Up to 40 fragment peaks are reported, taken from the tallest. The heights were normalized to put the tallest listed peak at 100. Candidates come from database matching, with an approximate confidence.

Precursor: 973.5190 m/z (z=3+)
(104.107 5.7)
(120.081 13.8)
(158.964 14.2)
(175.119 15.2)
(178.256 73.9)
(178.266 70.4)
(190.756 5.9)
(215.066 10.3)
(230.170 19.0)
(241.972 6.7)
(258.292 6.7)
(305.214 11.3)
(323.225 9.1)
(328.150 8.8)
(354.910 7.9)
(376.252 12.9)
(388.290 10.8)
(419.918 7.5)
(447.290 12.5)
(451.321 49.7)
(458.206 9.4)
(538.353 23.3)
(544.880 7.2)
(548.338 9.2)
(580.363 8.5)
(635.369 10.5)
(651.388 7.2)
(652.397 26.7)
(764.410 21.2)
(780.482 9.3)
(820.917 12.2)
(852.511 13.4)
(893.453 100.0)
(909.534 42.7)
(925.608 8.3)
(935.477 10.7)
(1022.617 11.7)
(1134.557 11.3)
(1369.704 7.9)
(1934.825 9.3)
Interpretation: [+304.2071]-AATSEEPSGFSVDSNLLGSLNSK[+304.2071] [0.99]
Elemental formula: C113[13C]14H206N28[15N]4O45; Calculated mass: 2917.5166 Da; Mass error: +6.4 ppm; Matched intensity: 51%; Backbone bonds with an ion: 13 of 22; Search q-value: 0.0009; From protein: Rho guanine nucleotide exchange factor 17 (Arhgef17, Q80U35); Position in protein: 737-759; Taxon: Mus musculus; Precursor neutral mass: 2917.535 Da
Interpreted peaks: [(893.453, "b6"), (451.321, "y1"), (909.534, "y6"), (652.397, "y3"), (538.353, "y2"), (764.410, "b5"), (120.081, "Imm-F"), (852.511, "y5"), (376.252, "b1"), (447.290, "b2"), (1022.617, "y7"), (1134.557, "b9"), (305.214, "cleaved tag"), (635.369, "b4"), (548.338, "b3")]

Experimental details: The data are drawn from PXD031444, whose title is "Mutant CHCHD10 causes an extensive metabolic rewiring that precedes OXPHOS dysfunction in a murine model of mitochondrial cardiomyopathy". The biological source of the sample is Mus musculus. Heart tissue was minced, homogenized and lysed in 9 M urea, 50 mM Tris pH 8 with phosphatase and protease inhibitors. LC-MS/MS was run on an Orbitrap Fusion Lumos. Sample details: material: heart. For digestion, trypsin was used. The instrument in this experiment was Orbitrap Fusion Lumos; ions were fragmented by HCD.